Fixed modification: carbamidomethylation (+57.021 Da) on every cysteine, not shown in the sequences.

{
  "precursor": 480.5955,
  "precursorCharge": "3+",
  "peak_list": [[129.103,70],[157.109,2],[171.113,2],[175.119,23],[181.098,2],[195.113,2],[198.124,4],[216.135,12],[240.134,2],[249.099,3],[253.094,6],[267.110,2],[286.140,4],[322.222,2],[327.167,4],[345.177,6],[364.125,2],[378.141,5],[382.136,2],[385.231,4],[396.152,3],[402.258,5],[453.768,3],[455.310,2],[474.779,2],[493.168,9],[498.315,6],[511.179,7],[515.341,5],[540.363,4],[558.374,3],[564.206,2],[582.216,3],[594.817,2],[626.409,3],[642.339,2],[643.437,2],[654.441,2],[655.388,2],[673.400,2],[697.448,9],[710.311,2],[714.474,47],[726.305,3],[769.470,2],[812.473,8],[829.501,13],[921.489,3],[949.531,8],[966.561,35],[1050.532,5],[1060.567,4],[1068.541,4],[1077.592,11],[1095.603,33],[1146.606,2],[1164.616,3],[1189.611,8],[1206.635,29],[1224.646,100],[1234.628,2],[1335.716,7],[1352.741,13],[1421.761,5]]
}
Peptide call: SKEEHDAKIARR (prob. 99%)
Modified residues: none; Chemical formula: C59H102N22O20; Theoretical neutral mass: 1438.7641 Da; Precursor error: +0.4 ppm; Cleavages seen: 10 of 11; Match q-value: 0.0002; Protein match: Small ribosomal subunit protein eS6 (rps-6, Q9NEN6); Position in protein: 217-228; Taxon: Caenorhabditis elegans; Neutral mass: 1438.765 Da; Peptide ends: one end was not made by the enzyme
Matched peaks: 175.119 [y1+], 402.258 [y3+], 515.341 [y4+], 643.437 [y5+], 322.222 [y5++], 714.474 [y6+], 829.501 [y7+], 966.561 [y8+], 1095.603 [y9+], 1224.646 [y10+], 1352.741 [y11+], 216.135 [b2+], 345.177 [b3+], 726.305 [b6+], 157.109 [y1-H2O+], 385.231 [y3-NH3+], 498.315 [y4-NH3+], 626.409 [y5-NH3+], 697.448 [y6-NH3+], 812.473 [y7-NH3+], 949.531 [y8-NH3+], 474.779 [y8-H2O++], 1077.592 [y9-H2O+], 1206.635 [y10-H2O+], 1335.716 [y11-NH3+], 198.124 [b2-H2O+], 327.167 [b3-H2O+], 249.099 [int EH-H2O], 253.094 [int HD], 267.110 [int EH], 364.125 [int EHD-H2O], 378.141 [int EEH-H2O], 382.136 [int EHD], 396.152 [int EEH], 511.179 [int EEHD]

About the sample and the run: Material from Caenorhabditis elegans was analysed. Digestion was done with chymotrypsin.